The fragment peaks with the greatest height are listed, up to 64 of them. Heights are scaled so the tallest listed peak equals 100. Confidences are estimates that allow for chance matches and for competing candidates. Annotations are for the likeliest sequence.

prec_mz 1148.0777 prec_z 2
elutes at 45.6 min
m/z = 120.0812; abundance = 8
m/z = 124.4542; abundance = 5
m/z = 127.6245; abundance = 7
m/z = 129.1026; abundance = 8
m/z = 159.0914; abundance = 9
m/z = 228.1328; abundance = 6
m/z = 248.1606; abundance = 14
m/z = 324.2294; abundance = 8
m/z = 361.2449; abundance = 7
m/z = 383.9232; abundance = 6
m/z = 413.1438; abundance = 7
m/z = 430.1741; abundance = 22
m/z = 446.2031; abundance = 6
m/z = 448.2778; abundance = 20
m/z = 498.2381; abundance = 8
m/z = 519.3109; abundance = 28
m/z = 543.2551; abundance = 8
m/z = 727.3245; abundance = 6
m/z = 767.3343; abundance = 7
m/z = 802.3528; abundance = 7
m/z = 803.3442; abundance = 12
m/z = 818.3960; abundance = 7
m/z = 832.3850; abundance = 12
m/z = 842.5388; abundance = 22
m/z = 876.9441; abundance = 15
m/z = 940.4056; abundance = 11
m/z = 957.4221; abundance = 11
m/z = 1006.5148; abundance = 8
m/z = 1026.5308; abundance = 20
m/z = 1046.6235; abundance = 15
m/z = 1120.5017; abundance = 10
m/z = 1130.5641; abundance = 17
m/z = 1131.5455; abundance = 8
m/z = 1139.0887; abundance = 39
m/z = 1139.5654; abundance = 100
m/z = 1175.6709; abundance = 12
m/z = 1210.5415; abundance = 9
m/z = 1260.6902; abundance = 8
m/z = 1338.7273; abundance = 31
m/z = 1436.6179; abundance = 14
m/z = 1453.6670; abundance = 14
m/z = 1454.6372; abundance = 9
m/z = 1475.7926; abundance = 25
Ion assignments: 248.1606 is y2 +TK | 361.2449 is y3 +L | 448.2778 is y4 +S | 519.3109 is y5 +A | 842.5388 is y8 +PLI | 1046.6235 is y10 +GF | 1175.6709 is y11 +E | 1338.7273 is y12 +Y | 1475.7926 is y13 +H | 876.9441 is y15++ +NY | 1026.5308 is y17++ +WI | 430.1741 is b3 +QDW | 543.2551 is b4 +I | 957.4221 is b7 +NYH | 1120.5017 is b8 +Y | 727.3245 is b11++ +EGF | 832.3850 is b13++ +PL | 129.1026 is y1-H2O | 413.1438 is b3-NH3 | 802.3528 is b6-H2O | 803.3442 is b6-NH3 | 940.4056 is b7-NH3 | 1436.6179 is b11-NH3 | 767.3343 is b12-NH3++ | 1139.0887 is prec-H2O++ | 1139.5654 is prec-NH3++ | 228.1328 is IN internal | 324.2294 is PLI internal | 120.0812 is immonium F | 159.0914 is immonium W
Peptide: QDWINYHYEGFPLIASLTK [99%]
Elemental formula: C109H155N25O30; Error: +1.6 ppm; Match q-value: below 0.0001; Source protein: Gliding motility-associated protein GldM (Celly_0757, F0RCB2); Residues: 180-198; Protein's organism: Cellulophaga lytica; Precursor neutral mass: 2294.141 Da; Order not shown by the fragments: Q1-D2, N5-Y6, G10-F11, P12-L13, T18-K19

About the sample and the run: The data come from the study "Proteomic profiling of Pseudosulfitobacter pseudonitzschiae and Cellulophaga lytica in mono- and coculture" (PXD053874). Species listed for the study: Cellulophaga lytica and Pseudosulfitobacter pseudonitzschiae. Conditions of this sample: material: cells from agar colonies; medium: RMAR agar (1.2% agar). Enzymatic digestion was performed using trypsin. MS instrument: Orbitrap Exploris 480 | fragmentation: HCD.